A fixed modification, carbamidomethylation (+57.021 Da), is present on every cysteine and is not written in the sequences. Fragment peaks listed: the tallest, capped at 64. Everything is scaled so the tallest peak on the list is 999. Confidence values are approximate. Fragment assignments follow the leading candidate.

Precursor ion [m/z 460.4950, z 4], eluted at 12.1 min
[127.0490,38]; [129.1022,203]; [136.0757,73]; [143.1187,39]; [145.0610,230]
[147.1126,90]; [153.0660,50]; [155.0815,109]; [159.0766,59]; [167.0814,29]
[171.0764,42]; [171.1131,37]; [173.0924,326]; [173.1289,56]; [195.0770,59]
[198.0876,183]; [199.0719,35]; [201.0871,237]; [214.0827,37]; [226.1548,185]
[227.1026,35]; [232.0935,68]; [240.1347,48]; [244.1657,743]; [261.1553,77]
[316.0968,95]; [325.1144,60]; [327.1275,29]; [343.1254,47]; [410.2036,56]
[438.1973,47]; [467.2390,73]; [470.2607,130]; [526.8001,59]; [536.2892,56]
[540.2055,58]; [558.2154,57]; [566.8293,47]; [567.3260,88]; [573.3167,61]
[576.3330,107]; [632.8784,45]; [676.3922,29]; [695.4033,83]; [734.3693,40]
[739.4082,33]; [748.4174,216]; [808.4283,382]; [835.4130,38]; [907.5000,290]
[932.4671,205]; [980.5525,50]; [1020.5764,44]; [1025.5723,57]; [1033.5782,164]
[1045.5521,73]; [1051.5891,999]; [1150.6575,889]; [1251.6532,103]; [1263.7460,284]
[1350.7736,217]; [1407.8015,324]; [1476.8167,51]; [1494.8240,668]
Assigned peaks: 1051.5891 = y9, 1150.6575 = y10, 244.1657 = y2, 1494.8240 = y14, 173.0924 = internal AE-CO, 1407.8015 = y13, 1263.7460 = y11, 201.0871 = internal AE, 145.0610 = b2, 1350.7736 = y12, 129.1022 = y1-H2O, 226.1548 = y2-H2O, 198.0876 = b3-H2O, 1033.5782 = y9-H2O, 470.2607 = y4, 147.1126 = y1, 695.4033 = y6, 232.0935 = internal SGS, 159.0766 = internal SA, 558.2154 = b7-H2O, 1476.8167 = y14-H2O, 980.5525 = y8, 566.8293 = y10-H2O++, 143.1187 = internal VA-CO, 127.0490 = b2-H2O, 214.0827 = internal SGS-H2O, 171.1131 = internal VA, 227.1026 = internal PE, 739.4082 = y14-NH3++, 327.1275 = b4-H2O
Candidate: GSAESGSLVAERPKPEPK, 99%
Calculated mass: 1837.9534 Da; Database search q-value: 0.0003; Termini: one end was not made by the enzyme

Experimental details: The sample was sourced from Sordaria macrospora. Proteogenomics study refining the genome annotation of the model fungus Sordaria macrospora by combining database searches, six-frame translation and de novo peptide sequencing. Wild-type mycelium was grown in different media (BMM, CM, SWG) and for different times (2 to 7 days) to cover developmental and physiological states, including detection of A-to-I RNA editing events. Sample conditions: strain: R19027 (wild type); genotype: wild type; genome: PRJNA391581; material: mycelium; time: 7 days; medium: BMM liquid medium; method: trypsin digestion, pH 8. Protease used: trypsin.